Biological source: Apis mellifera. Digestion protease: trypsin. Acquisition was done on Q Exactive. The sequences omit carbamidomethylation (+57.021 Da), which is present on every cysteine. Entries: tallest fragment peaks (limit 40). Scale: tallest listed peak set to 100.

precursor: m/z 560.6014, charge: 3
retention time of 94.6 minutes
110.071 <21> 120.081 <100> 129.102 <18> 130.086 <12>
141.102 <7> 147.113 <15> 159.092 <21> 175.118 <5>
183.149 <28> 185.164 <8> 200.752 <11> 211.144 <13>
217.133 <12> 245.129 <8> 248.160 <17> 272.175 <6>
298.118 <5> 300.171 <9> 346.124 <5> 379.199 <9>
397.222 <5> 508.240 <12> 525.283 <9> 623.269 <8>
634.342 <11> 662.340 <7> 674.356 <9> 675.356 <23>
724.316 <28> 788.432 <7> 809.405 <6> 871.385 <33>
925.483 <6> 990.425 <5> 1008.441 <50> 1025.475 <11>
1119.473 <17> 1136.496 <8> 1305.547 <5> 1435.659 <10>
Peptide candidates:
1. FPLWQHFTDEMTK - 0.99
PTMs: none
Chemical formula: C79H110N18O21S
Calculated mass: 1678.7814 Da
Explained intensity: 83%
Cleavages seen: 10 of 12
Protein: Cytosol aminopeptidase (LOC552109, A0A7M7IS14)
Position in protein: 425-437
Labelled peaks: 110.071 immonium H | 120.081 immonium F | 129.102 y1-18 | 130.086 y1-17 | 147.113 y1 | 159.092 immonium W | 183.149 int(PL-28) | 211.144 int(PL) | 217.133 a2 | 245.129 b2 | 248.160 y2 | 272.175 int(LW-28) | 300.171 int(LW) | 346.124 int(TDE) | 379.199 y3 | 397.222 int(PLW) | 508.240 y4 | 525.283 int(PLWQ) | 623.269 y5 | 662.340 int(PLWQH) | 724.316 y6 | 809.405 b6 | 871.385 y7 | 990.425 y8-18 | 1008.441 y8 | 1119.473 y9-17 | 1136.496 y9 | 1305.547 y10-17 | 1435.659 y11